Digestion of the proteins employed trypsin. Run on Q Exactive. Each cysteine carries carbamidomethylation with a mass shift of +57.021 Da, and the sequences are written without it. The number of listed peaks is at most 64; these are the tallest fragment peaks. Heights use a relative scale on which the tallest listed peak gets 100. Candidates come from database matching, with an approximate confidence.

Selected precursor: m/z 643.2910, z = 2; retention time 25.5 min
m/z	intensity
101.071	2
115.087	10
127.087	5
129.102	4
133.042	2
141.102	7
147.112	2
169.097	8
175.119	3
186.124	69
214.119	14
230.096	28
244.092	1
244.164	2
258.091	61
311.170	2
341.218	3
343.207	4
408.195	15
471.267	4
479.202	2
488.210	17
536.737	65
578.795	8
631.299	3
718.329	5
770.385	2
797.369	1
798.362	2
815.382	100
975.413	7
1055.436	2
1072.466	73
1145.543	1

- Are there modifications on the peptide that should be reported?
  No, there is none to report.

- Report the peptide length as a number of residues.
  Residues: 12.

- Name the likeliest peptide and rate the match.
  * NVPCPSCGAPAR [0.99]

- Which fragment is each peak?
  175.119  y1
343.207  y3
471.267  y5
631.299  y6
718.329  y7
815.382  y8
408.195  y8(2+)
975.413  y9
488.210  y9(2+)
1072.466  y10
536.737  y10(2+)
214.119  b2
311.170  b3
797.369  y8-H2O
798.362  y8-NH3
479.202  y9-H2O(2+)
1055.436  y10-NH3
186.124  a2
141.102  int AP-CO
169.097  int AP
230.096  int PC-CO
258.091  int PC
133.042  immonium C(cam)

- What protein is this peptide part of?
  Leucine--tRNA ligase (leuS, A0A3G8M1A8, Methylocystis rosea), residues 491 to 502.

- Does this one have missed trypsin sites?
  None present.

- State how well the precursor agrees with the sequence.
  The theoretical m/z is 643.2924, which gives an error of -2.2 ppm.